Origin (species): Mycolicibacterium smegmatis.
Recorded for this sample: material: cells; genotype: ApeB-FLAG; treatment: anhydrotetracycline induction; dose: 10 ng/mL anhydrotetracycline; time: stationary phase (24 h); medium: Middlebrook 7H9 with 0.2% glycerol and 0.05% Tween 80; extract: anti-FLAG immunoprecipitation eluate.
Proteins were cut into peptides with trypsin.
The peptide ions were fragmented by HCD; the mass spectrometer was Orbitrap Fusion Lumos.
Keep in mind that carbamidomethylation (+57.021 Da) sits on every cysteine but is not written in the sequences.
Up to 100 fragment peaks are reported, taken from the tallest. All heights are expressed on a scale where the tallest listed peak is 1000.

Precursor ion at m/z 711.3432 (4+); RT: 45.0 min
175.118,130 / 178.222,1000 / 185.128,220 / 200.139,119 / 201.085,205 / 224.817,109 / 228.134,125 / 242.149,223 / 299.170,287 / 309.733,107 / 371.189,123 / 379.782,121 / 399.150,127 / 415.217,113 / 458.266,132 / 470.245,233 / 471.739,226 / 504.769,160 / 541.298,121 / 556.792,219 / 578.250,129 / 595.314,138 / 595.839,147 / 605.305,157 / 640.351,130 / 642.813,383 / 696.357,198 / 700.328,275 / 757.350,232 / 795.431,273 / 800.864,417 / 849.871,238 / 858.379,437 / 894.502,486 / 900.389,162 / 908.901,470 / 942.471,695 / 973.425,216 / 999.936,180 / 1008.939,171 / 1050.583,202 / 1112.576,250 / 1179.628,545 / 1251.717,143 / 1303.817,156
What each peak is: y1+ +R (175.118), y4+ +GHT (470.245), y6+ +GL (640.351), y10+ (942.471), y10++ (471.739), y12+ +GL (1112.576), y12++ (556.792), y14++ +GD (642.813), y15++ +D (700.328), y16++ +N (757.350), y17++ +S (800.864), y18++ +D (858.379), y19++ +T (908.901), y20++ +E (973.425), y21++ +A (1008.939), b2+ +LA (185.128), b3+ +N (299.170), b5+ +LE (541.298), y13-H2O++ (605.305), y18-NH3++ (849.871), y19-NH3++ (900.389), y21-H2O++ (999.936), b7-NH3+ (696.357), int NL-CO (200.139), int EA (201.085), int NL (228.134), int LEAT (415.217)
Proposed peptide: LANLEATLAETDSNDGDGLGGSTGLGHTR
Assignment confidence: very strong
Mods: none; Elemental formula: C115H188N36O48; Theoretical neutral mass: 2841.3377 Da; Error: +2.1 ppm; Matched intensity: 60%; Bonds covered: 16 of 28; Measured neutral mass: 2841.344 Da; Residues the ladder does not order: L1-A2, L4-E5, A6-L8, G16-D17, G18-L19, G20-T23, G24-L25, G26-T28